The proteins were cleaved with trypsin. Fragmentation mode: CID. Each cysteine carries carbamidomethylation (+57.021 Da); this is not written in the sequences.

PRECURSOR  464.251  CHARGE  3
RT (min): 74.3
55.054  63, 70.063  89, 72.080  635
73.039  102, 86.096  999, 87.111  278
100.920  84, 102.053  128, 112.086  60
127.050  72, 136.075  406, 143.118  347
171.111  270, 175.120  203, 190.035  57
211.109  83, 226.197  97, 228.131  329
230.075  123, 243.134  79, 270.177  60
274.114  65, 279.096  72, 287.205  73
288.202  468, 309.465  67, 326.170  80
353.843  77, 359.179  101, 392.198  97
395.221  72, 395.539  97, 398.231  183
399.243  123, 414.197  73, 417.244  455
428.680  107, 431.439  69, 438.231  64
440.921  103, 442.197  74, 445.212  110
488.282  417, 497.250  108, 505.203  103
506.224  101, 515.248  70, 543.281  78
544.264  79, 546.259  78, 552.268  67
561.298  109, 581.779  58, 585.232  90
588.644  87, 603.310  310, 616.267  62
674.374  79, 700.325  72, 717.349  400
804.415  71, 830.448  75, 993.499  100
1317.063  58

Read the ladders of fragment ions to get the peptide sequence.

Charge 3+ and m/z 464.251 put the neutral mass of the precursor at 1389.731 Da.

y ions in order from the C-terminus, measured from water plus a proton (19.018):
y1 175.120: +156.102 = R
y2 288.202: +113.082 = L/I
y3 417.244: +129.042 = E
y4 488.282: +71.038 = A
y5 603.310: +115.028 = D
y6 717.349: +114.039 = N
y7 830.448: +113.099 = L/I
y8 993.499: +163.051 = Y
Final y -> MH+: 397.24 = a gap, not read here

Beginning at a proton (1.007), read the b ions from the N-terminus:
b2 171.111: +170.104 = tentatively A + V, or G + L/I, order unknown
b3 270.177: +99.066 = V
b5 561.298: +291.121 = tentatively Q + Y, order unknown

Joining the ladders at b 270.177 and y 993.499: 128.07 = Q

So far the sequence reads {170.104}VQYLNDAELR, with masses in place of the unread parts. Leu and Ile weigh the same, so both are written L.

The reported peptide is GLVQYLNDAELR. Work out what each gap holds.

170.104 Da is GL, whose residues add up to 170.106.
Total: 1389.725 Da calculated, 1389.731 Da from the precursor.

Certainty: 99%
Peak labels: 175.120 y(1) | 288.202 y(2) | 417.244 y(3) | 488.282 y(4) | 603.310 y(5) | 717.349 y(6) | 359.179 y(6)++ | 830.448 y(7) | 993.499 y(8) | 497.250 y(8)++ | 171.111 b(2) | 270.177 b(3) | 561.298 b(5) | 399.243 y(3)-H2O | 700.325 y(6)-NH3 | 552.268 y(9)-H2O++ | 143.118 a(2) | 230.075 internal-ND | 243.134 internal-EL | 414.197 internal-LNDA | 506.224 internal-YLND | 72.080 Imm-V | 86.096 Imm-L/I | 112.086 Imm-R-NH3 | 136.075 Imm-Y